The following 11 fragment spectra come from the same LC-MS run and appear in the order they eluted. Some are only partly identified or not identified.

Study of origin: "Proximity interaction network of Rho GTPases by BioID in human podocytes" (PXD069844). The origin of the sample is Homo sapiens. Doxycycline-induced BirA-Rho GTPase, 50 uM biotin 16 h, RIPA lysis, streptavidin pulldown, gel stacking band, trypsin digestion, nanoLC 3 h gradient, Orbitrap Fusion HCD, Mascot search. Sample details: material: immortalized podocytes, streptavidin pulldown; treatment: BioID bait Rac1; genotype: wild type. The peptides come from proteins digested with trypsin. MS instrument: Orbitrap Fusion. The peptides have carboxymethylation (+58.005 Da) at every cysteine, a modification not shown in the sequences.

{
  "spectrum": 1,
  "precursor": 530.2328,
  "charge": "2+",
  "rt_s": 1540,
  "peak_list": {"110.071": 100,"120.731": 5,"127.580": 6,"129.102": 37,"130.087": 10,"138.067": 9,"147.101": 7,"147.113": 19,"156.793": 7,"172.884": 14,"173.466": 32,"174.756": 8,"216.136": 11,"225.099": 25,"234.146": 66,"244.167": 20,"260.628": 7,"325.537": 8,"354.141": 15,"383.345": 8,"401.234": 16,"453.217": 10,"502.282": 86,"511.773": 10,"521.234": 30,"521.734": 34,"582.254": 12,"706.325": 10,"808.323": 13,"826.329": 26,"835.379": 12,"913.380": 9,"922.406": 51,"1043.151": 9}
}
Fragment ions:
110.071	imm. H
129.102	y1-H2O
130.087	y1-NH3
147.113	y1
216.136	y2-H2O
225.099	b2
234.146	y2
354.141	b3
453.217	b4
521.234	precursor-H2O^2+
521.734	precursor-H2O^2+ M+1
582.254	b5
706.325	y6
808.323	b7-H2O
826.329	b7
835.379	y7
922.406	y8
Possible identities:
1. HSEVET(fo)DSK, probability 0.90
Precursor error: -0.6 ppm | Explained intensity: 65% | From protein: Cell growth-regulating nucleolar protein (LYAR, Q9NX58)

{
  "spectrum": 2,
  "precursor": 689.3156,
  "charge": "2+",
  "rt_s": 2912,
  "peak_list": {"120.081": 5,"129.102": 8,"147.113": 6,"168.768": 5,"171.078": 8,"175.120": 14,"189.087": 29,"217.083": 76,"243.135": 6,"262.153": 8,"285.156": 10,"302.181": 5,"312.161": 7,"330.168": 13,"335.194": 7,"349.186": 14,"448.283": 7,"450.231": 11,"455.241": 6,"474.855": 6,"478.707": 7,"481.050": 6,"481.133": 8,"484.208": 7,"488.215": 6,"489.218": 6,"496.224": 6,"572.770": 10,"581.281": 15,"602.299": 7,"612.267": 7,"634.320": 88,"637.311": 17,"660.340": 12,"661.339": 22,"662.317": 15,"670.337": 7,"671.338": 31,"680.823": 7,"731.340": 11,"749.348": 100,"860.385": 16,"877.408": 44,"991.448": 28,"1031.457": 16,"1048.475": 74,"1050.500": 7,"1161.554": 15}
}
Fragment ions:
175.120	y1
189.087	a2
217.083	b2
243.135	internal EL
262.153	y2
285.156	internal LGN
312.161	b3-H2O
330.168	b3
349.186	y3
450.231	y4
484.208	b5-NH3
496.224	y9^2+
572.770	y11-NH3^2+
581.281	y11^2+
612.267	b6-NH3
634.320	y6
731.340	y7-H2O
749.348	y7
860.385	y8-NH3
877.408	y8
991.448	y9
1031.457	y10-NH3
1048.475	y10
1161.554	y11
Possible identities:
1. SELGNQS(fo)PSTSSR, probability 0.75
2. SELGNQSPS(fo)TSSR, probability 0.15
From protein: Torsin-1A-interacting protein 1 (TOR1AIP1, Q5JTV8)

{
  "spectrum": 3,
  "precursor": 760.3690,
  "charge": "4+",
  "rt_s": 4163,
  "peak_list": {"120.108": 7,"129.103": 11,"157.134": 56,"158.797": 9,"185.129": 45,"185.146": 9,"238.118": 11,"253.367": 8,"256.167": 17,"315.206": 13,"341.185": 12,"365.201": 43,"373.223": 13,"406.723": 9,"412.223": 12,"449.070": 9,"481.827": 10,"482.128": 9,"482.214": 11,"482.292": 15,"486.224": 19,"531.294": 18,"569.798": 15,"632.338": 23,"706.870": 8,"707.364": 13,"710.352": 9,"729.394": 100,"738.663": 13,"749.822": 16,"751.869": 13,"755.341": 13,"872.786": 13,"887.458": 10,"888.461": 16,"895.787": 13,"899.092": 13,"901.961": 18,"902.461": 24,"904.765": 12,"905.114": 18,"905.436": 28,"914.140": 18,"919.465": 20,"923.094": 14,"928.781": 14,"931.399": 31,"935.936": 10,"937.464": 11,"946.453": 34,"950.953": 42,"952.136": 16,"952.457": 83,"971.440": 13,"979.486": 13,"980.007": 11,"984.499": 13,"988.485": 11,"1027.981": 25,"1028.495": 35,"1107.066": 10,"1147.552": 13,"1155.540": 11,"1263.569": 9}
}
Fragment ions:
157.134	a2
185.129	b2
256.167	b3
365.201	y7^2+
373.223	y3
406.723	y8-H2O^2+
531.294	y5
569.798	y12^2+
632.338	y6
729.394	y7
887.458	y9
901.961	b19-H3PO4^2+
902.461	b19-H3PO4^2+ M+1
904.765	y27^3+
950.953	b19^2+
952.136	y29^3+
979.486	y20-H3PO4^2+
984.499	y10
1027.981	b21^2+
1028.495	y20^2+
1155.540	b24^2+
Possible identities:
1. ALAAGADSPKTEEARPS(ph)PAPGPGTPTGTPTR, probability 0.55
2. ALAAGADS(ph)PKTEEARPSPAPGPGTPTGTPTR, probability 0.25

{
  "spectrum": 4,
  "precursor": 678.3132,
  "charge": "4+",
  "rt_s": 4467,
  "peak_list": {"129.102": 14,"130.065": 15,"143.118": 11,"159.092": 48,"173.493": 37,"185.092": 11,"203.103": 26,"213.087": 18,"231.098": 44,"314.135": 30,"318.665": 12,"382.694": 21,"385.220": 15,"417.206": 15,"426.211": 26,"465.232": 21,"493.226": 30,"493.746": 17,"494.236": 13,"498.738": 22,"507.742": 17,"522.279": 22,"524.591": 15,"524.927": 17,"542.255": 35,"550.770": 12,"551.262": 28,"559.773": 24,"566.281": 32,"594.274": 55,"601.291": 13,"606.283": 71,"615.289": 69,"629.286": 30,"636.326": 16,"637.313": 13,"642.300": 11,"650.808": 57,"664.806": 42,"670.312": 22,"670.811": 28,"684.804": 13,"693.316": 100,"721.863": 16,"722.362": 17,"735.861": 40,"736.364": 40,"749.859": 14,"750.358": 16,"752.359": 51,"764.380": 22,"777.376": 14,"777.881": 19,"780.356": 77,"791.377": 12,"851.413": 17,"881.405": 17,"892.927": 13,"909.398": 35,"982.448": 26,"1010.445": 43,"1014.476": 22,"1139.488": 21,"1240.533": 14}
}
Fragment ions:
129.102	y1-H2O
159.092	imm. W
203.103	internal TE-CO
213.087	internal TE-H2O
231.098	internal TE
318.665	b5^2+
382.694	b6^2+
385.220	b3
417.206	b7-H2O^2+
426.211	b7^2+
493.226	y5
498.738	b8-H2O^2+
507.742	b8^2+
522.279	b4
524.591	b14^3+
524.927	b14^3+ M+1
542.255	b9-H2O^2+
551.262	b9^2+
594.274	y6
601.291	b16^3+
606.283	b10-H2O^2+
615.289	b10^2+
636.326	b5
642.300	b11-NH3^2+
650.808	b11^2+
670.312	b12-H2O^2+
670.811	b12-NH3^2+
735.861	b13^2+
736.364	b13^2+ M+1
764.380	b6
777.376	b14-H2O^2+
777.881	b14-H2O^2+ M+1
780.356	y7
851.413	b7
909.398	y8
1010.445	y9
1014.476	b8
1139.488	y10
1240.533	y11
Possible identities:
1. RVEHNQSYSQAGITETEWTS(fo)GSSK, probability 0.25
2. RVEHNQSYSQAGITETEWTSGS(fo)SK, probability 0.25
3. RVEHNQSYSQAGITETEWTSGSS(fo)K, probability 0.25
4. RVEHNQSYSQAGITETEWT(fo)SGSSK, probability 0.10
From protein: Lamina-associated polypeptide 2, isoforms beta/gamma (TMPO, P42167)

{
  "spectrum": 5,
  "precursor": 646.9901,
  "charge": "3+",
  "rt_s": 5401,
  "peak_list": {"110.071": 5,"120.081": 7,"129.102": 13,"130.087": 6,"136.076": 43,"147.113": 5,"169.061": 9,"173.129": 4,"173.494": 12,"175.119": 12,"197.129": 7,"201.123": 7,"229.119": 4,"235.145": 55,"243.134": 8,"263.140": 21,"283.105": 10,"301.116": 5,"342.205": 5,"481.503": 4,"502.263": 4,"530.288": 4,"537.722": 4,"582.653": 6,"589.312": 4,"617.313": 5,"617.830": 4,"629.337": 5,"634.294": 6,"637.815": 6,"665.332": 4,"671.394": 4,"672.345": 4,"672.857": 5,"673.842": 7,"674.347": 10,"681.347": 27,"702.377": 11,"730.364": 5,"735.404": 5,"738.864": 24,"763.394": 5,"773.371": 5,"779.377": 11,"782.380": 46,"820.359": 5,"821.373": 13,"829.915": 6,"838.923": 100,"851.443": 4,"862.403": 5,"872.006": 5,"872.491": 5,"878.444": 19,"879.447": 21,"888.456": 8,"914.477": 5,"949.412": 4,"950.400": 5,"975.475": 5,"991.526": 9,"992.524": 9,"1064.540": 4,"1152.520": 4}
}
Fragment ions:
136.076	imm. Y
173.129	internal LS-CO
175.119	y1
201.123	internal LS
229.119	internal DI
235.145	a2
263.140	b2
502.263	y4
617.313	y10^2+
672.345	y11-H2O^2+
681.347	y11^2+
702.377	y6
738.864	y12^2+
773.371	y13-H2O^2+
782.380	y13^2+
829.915	y14-H2O^2+
838.923	y14^2+
879.447	y15-H2O^2+
888.456	y15^2+
Possible identities:
1. YVLSN(deam)QYRPDISPTER, probability 0.98
Precursor error: +0.1 ppm | Explained intensity: 58% | From protein: Afadin (AFDN, P55196)

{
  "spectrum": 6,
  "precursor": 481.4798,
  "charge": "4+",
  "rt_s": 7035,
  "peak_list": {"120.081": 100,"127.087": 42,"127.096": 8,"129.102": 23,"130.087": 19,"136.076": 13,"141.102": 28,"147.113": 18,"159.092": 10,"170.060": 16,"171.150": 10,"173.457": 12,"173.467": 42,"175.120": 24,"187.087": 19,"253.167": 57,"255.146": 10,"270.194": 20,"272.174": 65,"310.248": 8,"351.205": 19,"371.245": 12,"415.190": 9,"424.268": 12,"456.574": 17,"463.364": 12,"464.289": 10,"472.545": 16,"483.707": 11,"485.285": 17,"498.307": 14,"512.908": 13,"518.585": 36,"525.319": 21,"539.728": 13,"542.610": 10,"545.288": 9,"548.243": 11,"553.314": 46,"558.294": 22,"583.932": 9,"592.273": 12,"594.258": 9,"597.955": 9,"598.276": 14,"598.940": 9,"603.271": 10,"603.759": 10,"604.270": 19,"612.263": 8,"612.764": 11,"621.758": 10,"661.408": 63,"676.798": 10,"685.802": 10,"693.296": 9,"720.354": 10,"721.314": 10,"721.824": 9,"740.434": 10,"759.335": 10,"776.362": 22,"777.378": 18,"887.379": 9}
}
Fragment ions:
120.081	imm. F
127.087	b2-NH3^2+
129.102	y1-H2O
130.087	y1-NH3
147.113	y1
175.120	b3-H2O^2+
253.167	b2-NH3
270.194	b2
351.205	y3
424.268	b4
464.289	y4
525.319	a5
553.314	b5
603.271	y10-H2O^2+
603.759	y10-NH3^2+
612.263	y10^2+
612.764	y10^2+ M+1
676.798	y11-H2O^2+
685.802	y11^2+
721.314	b12-H2O^2+
Possible identities:
1. IRPGEFEQFESTIGFK, carrying a calcium ion in place of two protons (+37.947 Da) at an undetermined site, probability 0.90
From protein: Band 4.1-like protein 3 (EPB41L3, Q9Y2J2)

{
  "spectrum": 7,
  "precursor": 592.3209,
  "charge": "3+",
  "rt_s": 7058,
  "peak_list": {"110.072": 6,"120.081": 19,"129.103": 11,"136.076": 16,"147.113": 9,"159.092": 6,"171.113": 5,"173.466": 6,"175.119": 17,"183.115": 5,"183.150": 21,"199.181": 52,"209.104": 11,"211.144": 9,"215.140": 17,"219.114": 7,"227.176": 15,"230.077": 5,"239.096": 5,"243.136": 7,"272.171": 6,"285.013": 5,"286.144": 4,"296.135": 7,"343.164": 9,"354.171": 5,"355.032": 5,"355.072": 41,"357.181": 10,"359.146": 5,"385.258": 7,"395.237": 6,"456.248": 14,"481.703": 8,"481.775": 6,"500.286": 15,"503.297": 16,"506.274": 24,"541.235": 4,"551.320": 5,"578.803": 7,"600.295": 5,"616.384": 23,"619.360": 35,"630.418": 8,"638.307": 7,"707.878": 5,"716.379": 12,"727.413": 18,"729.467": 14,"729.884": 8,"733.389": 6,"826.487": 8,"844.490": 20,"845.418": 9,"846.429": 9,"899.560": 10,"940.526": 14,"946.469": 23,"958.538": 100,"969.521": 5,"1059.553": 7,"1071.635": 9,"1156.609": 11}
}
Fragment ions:
110.072	imm. H
120.081	imm. F
175.119	y1
209.104	b2
272.171	y2
296.135	b3
385.258	y3
500.286	y4
506.274	b5
578.803	y10^2+
619.360	b6
716.379	y6
845.418	y7
846.429	y7 M+1
946.469	y8
1059.553	y9
1156.609	y10
Possible identities:
1. HASPILPITEFS(-h2o)DIPR, probability 0.75
2. HASPILPITEFSD(-h2o)IPR, probability 0.05

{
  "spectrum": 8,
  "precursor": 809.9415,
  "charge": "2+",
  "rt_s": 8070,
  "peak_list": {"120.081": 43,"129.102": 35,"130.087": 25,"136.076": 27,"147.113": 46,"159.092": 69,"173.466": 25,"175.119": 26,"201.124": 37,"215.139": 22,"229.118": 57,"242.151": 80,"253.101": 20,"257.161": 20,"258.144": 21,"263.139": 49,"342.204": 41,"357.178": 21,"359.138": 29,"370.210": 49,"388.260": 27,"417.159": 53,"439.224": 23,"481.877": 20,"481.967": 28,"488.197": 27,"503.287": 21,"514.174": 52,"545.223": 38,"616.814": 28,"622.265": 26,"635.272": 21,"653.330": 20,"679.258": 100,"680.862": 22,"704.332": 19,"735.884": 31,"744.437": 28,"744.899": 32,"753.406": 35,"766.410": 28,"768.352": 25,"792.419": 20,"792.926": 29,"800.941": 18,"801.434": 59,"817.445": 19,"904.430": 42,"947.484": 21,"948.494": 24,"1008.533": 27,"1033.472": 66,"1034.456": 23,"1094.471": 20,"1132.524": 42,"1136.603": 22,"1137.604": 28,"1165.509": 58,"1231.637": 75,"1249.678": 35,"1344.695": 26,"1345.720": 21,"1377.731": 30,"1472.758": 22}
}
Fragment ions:
129.102	y1-H2O
130.087	y1-NH3
147.113	y1
242.151	b2
257.161	y2-H2O
258.144	y2-NH3
370.210	b3
388.260	y3
653.330	y5
680.862	y11-NH3^2+
744.899	y12-NH3^2+
753.406	y12^2+
766.410	y6
800.941	precursor-H2O^2+
801.434	precursor-NH3^2+
1008.533	y8
1136.603	y9
1137.604	y9 M+1
1231.637	b10
1249.678	y10
1344.695	b11
1377.731	y11
1472.758	b12
Possible identities:
1. IQQLQEILQDLQK and a sodium ion in place of a proton (+21.982 Da), position not fixed by the fragments, probability 0.90
From protein: Ankycorbin (RAI14, Q9P0K7)

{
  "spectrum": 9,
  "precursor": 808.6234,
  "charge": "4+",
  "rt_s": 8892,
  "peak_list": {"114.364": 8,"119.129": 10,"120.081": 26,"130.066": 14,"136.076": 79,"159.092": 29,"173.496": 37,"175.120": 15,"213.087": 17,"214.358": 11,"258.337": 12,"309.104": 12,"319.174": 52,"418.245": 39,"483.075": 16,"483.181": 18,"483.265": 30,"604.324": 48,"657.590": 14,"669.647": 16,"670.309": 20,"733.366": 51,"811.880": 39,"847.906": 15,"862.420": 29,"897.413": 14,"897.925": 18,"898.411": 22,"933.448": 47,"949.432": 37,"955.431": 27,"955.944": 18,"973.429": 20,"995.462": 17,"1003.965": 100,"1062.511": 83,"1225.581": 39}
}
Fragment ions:
120.081	imm. F
136.076	imm. Y
159.092	imm. W
175.120	y1
213.087	internal PD
319.174	y3
418.245	y4
604.324	y5
733.366	y6
811.880	y15^2+
897.925	y17^2+
933.448	y8
949.432	b8
955.431	y18^2+
1003.965	y19^2+
1062.511	b9
1225.581	b10
Possible identities:
1. KSDLFQDDLYPDTAGPEAALEAEEWVSGR + a sodium ion in place of a proton (+21.982 Da) (site open), probability 0.90
From protein: Coronin-1B (CORO1B, Q9BR76)

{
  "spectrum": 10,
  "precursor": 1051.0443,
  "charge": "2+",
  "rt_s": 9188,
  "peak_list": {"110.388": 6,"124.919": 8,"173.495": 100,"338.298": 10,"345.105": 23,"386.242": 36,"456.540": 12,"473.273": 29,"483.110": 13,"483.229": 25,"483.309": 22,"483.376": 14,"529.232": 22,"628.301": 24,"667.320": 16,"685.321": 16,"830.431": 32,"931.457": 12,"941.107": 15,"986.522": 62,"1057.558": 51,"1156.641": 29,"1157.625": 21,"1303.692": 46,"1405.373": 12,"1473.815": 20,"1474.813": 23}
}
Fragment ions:
345.105	internal GGN(deam)D
386.242	y4
473.273	y5
529.232	b6
628.301	b7
667.320	b8-H2O
685.321	b8
830.431	y8
986.522	y10
1057.558	y11
1156.641	y12
1303.692	y13
1473.815	y15
1474.813	y15 M+1
Possible identities:
1. LAGGN(deam)DVGIFVAGVLEDSPAAK, probability 0.80

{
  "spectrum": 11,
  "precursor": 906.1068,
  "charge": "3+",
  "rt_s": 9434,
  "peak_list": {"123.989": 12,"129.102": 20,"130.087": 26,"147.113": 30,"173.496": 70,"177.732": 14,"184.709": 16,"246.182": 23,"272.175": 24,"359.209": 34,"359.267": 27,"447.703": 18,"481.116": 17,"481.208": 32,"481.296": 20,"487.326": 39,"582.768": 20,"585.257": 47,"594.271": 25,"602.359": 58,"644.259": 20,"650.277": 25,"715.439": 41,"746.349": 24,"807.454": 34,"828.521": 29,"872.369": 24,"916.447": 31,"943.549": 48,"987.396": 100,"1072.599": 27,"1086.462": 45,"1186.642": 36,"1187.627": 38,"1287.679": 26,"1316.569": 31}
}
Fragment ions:
129.102	y1-H2O
130.087	y1-NH3
147.113	y1
246.182	y2
359.267	y3
487.326	y4
585.257	b10-H2O^2+
602.359	y5
644.259	b5
650.277	b11-NH3^2+
715.439	y6
828.521	y7
872.369	b7
943.549	y8
987.396	b8
1072.599	y9
1086.462	b9
1186.642	y10
1287.679	y11
1316.569	b11
Possible identities:
1. (fo)-QEDKDDLDVTELTNEDLLDQLVK, probability 0.85
Precursor error: +0.4 ppm | Explained intensity: 63% | From protein: Lamina-associated polypeptide 2, isoform alpha (TMPO, P42166)